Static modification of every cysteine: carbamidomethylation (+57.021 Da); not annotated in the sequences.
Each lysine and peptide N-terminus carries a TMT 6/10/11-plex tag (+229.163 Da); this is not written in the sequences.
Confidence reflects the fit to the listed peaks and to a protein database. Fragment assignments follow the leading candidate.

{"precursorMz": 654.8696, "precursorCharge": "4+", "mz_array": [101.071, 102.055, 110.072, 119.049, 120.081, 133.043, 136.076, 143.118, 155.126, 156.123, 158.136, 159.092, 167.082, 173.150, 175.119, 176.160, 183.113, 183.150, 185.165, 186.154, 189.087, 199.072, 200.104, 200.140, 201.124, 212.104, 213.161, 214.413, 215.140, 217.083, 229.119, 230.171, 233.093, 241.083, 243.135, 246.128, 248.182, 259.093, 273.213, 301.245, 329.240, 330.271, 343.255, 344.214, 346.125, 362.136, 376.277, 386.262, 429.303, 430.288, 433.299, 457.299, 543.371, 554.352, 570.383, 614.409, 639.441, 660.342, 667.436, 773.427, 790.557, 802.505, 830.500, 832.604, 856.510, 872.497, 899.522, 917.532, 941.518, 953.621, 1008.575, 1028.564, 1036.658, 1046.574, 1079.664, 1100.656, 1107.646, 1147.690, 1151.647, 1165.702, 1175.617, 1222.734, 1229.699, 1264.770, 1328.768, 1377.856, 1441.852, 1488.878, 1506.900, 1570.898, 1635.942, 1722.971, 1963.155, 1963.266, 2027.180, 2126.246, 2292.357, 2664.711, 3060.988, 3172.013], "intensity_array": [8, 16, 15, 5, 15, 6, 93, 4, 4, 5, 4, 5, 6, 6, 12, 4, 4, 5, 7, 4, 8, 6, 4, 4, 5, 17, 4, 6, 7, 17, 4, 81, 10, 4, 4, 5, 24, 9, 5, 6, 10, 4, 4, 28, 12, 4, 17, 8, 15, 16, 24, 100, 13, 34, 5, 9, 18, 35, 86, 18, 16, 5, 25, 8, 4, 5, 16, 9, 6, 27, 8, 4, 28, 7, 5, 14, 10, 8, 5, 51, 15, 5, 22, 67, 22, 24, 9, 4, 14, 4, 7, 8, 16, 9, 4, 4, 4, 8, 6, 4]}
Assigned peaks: 376.28 (y1+) | 433.30 (y2+) | 790.56 (y3+) | 953.62 (y4+) | 1100.66 (y5+) | 1229.70 (y6+) | 1328.77 (y7+) | 1441.85 (y8+) | 1570.90 (y9+) | 344.21 (b1+) | 457.30 (b2+) | 554.35 (b3+) | 667.44 (b4+) | 830.50 (b5+) | 917.53 (b6+) | 1046.57 (b7+) | 1175.62 (b8+) | 1036.66 (y5-CH4SO+) | 1165.70 (y6-CH4SO+) | 1264.77 (y7-CH4SO+) | 1377.86 (y8-CH4SO+) | 1506.90 (y9-CH4SO+) | 1635.94 (y10-CH4SO+) | 1722.97 (y11-CH4SO+) | 899.52 (b6-H2O+) | 1028.56 (b7-H2O+) | 429.30 (a2+) | 639.44 (a4+) | 802.51 (a5+) | 185.17 (IV-CO internal) | 189.09 (SE-CO internal) | 199.07 (SE-H2O internal) | 201.12 (VE-CO internal) | 213.16 (IV internal) | 215.14 (EI-CO internal) | 217.08 (SE internal) | 229.12 (VE internal) | 241.08 (EE-H2O internal) | 243.14 (EI internal) | 259.09 (EE internal) | 346.13 (SEE internal) | 102.06 (imm. E) | 136.08 (imm. Y) | 230.17 (tag ion)
Match: NLPIYSEEIVEM(ox)YKGK (high, 99%)
Elemental formula: C111[13C]12H197N22[15N]3O34S
Monoisotopic mass: 2615.4489 Da
Error: +0.1 ppm
Share of listed intensity explained: 69%
Bonds covered: 15 of 15
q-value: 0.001
From protein: Myosin-9 (MYH9, P35579)
Residues: 126-141
Taxon: Homo sapiens
Observed mass: 2615.449 Da
Order not fixed by the main ion series: none

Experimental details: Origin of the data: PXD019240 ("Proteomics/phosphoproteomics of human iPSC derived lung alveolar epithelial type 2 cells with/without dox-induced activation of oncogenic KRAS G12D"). Sample species: Homo sapiens. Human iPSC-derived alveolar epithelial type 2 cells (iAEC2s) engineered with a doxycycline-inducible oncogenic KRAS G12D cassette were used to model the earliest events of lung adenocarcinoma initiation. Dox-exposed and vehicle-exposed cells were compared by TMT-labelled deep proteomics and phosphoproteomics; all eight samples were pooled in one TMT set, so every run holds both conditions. Sample details: strain: iPSC line with NKX2-1 GFP and SFTPC tdTomato reporters; material: iPSC-derived alveolar epithelial type 2 cells; genotype: doxycycline-inducible KRAS G12D in AAVS1; extract: whole proteome; tmt mix: doxycycline vs vehicle. The peptides come from proteins digested with trypsin. Measured on Q Exactive HF-X. Processing: isotope clusters collapsed and converted to charge 1; other peaks left as measured.